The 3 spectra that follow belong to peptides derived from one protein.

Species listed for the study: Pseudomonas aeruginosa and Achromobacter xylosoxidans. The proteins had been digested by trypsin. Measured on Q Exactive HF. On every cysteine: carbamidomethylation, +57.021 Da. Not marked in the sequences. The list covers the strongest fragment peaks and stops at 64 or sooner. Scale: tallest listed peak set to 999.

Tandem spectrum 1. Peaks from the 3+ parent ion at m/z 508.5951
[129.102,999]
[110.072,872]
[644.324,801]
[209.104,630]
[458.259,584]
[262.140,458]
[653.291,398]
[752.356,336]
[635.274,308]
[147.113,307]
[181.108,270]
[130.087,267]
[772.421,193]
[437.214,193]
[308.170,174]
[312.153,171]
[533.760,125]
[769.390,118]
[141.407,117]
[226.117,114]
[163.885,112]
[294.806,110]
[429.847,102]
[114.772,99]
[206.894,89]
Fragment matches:
- 147.113: y1
- 262.140: y2
- 181.108: y3^2+
- 458.259: y4
- 644.324: y6
- 772.421: y7
- 209.104: b2
- 308.170: b3
- 437.214: b4
- 653.291: b6
- 752.356: b7
- 533.760: b10^2+
- 129.102: y1-18
- 130.087: y1-17
- 635.274: b6-18
- 312.153: int PVD
- 110.072: H immonium
ID: HAVESEVKGEPVDK [99%]

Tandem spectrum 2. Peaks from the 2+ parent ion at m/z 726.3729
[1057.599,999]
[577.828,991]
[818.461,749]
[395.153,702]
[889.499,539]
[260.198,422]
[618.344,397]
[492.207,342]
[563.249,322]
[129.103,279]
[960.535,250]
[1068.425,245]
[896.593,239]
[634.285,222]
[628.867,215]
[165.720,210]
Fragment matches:
- 260.198: y2
- 618.344: y6
- 818.461: y8
- 889.499: y9
- 960.535: y10
- 1057.599: y11
- 577.828: y12^2+
- 395.153: b4
- 492.207: b5
- 563.249: b6
- 634.285: b7
- 129.103: y1-18
ID: [Gln->pyro-Glu]-QDAPPAASLSAAEIK [99%]

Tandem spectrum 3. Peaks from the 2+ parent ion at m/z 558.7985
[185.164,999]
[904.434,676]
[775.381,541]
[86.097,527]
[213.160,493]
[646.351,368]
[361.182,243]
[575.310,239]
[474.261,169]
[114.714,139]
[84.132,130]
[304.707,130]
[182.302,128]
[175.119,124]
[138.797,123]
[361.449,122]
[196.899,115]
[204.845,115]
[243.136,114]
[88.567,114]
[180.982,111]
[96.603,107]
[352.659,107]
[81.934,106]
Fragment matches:
- 175.119: y1
- 361.182: y3
- 474.261: y4
- 575.310: y5
- 646.351: y6
- 775.381: y7
- 904.434: y8
- 213.160: b2
- 185.164: a2
- 86.097: L/I immonium
ID: VLEEATLGER [99%]

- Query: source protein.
  Exoenzyme T (exoT, Q9I788, Pseudomonas aeruginosa).

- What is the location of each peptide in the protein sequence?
  QDAPPAASLSAAEIK (91-105), HAVESEVKGEPVDK (225-238), VLEEATLGER (410-419).

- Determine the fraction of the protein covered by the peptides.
  39 of its 457 residues (9%).